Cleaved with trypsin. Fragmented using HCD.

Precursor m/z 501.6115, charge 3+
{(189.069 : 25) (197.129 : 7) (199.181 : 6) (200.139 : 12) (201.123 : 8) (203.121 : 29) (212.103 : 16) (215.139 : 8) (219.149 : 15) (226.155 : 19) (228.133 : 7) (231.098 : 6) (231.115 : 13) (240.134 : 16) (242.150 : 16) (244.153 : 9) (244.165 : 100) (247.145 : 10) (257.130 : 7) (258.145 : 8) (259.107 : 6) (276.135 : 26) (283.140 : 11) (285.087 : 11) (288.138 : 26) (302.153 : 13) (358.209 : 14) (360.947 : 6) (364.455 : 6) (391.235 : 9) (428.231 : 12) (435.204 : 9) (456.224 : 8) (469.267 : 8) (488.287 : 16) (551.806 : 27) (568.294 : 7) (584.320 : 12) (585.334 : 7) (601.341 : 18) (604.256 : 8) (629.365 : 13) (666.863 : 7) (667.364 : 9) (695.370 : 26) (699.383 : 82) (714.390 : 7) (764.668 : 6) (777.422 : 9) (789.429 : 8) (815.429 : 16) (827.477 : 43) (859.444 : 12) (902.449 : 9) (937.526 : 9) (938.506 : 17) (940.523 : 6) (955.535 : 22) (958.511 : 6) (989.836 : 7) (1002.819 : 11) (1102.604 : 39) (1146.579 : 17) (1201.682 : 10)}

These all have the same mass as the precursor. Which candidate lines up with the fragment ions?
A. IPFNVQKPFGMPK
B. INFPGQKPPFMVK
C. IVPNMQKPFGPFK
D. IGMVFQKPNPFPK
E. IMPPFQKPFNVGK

D (IGMVFQKPNPFPK). The counts of b and y ions that match are 5 for A, 2 for B, 2 for C, 13 for D and 1 for E.

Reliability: very high
Fragment assignments: 244.165 (y2) | 699.383 (y6) | 827.477 (y7) | 1102.604 (y9) | 203.121 (internal MV-CO) | 551.806 (y9^2) | 276.135 (internal FQ) | 288.138 (internal GMV) | 695.370 (y12^2) | 189.069 (internal GM) | 955.535 (y8) | 226.155 (y2-H2O) | 601.341 (y10^2) | 938.506 (y8-NH3) | 212.103 (internal PN) | 488.287 (y4) | 219.149 (internal VF-CO) | 302.153 (b3) | 231.115 (internal MV) | 247.145 (internal VF) | 1201.682 (y10) | 667.364 (y11^2 isotope) | 391.235 (y3) | 435.204 (internal GMVF) | 456.224 (internal PNPF) | 666.863 (y11^2)